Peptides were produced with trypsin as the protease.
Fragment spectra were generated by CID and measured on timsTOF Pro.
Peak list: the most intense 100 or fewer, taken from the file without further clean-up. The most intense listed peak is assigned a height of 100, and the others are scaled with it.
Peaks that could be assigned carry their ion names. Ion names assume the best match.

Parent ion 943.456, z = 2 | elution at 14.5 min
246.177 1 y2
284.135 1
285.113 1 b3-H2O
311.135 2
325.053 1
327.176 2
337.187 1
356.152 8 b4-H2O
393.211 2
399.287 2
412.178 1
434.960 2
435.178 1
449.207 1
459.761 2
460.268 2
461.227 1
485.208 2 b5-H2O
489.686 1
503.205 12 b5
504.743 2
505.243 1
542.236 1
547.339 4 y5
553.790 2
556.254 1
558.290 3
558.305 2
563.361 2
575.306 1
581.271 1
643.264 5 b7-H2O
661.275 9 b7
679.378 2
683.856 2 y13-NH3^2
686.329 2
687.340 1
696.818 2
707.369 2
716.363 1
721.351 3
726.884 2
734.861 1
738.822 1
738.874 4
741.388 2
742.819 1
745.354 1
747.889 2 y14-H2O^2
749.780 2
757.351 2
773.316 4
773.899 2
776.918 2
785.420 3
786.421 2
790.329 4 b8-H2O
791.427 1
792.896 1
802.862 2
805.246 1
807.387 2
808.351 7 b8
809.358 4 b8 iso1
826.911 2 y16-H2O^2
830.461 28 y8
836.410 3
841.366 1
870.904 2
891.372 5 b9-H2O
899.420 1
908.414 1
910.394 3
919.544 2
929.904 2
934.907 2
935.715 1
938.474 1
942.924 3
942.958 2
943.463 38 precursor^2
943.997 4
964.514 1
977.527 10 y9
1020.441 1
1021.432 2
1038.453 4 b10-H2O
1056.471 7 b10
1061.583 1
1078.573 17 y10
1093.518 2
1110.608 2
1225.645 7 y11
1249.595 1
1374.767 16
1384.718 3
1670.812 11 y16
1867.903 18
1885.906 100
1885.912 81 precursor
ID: SQSAEGTFTFPADVTTVK
Match probability: 0.90
Modified residues: none
Theoretical neutral mass: 1884.9105 Da
Matched intensity: 50%
Cleavages seen: 8 of 17
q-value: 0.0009
Observed mass: 1884.897 Da
Peptide ends: one end was not made by the enzyme
Stretches of unproven order: S1-Q2, S3-E5, G6-T7, P11-D13, V14-T16, V17-K18